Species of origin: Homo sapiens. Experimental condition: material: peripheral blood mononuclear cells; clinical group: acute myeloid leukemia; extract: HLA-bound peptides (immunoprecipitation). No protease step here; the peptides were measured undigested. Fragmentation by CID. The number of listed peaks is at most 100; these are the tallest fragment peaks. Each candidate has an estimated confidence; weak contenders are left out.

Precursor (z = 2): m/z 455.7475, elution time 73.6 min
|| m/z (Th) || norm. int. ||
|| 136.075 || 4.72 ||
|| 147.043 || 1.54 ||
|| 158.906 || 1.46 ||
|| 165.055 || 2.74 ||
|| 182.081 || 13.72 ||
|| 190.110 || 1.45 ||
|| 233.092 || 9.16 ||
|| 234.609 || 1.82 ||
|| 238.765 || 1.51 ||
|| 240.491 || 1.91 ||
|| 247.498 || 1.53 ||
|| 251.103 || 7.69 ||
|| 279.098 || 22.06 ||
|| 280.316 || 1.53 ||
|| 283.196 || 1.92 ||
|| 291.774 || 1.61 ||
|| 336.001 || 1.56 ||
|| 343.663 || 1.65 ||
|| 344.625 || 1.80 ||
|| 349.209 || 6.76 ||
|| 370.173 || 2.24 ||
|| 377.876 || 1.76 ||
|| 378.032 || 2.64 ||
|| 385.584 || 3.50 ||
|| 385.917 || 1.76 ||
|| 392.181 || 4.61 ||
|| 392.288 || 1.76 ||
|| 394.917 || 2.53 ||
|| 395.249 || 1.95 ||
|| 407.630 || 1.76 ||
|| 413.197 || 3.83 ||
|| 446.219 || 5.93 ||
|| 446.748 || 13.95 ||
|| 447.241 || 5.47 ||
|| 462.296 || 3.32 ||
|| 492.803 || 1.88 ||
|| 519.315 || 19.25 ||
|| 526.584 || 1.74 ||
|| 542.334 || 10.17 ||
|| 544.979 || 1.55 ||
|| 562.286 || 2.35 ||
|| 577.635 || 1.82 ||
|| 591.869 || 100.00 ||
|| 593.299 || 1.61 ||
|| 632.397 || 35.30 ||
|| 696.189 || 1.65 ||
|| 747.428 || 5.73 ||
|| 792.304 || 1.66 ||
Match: YDLGLTTK
Estimated probability: 99%
Modifications: none
Formula: C41H67N9O14
Error: -0.3 ppm
Observed mass: 909.480 Da
Stretches of unproven order: T6-K8
Fragment matches:
imm. Y 136.08
a2 251.10
b2 279.10
y3 349.21
b3 392.18
p-H2O^2 446.75
p-NH3^2 447.24
y4 462.30
y5 519.32
b5 562.29
y6 632.40
y7 747.43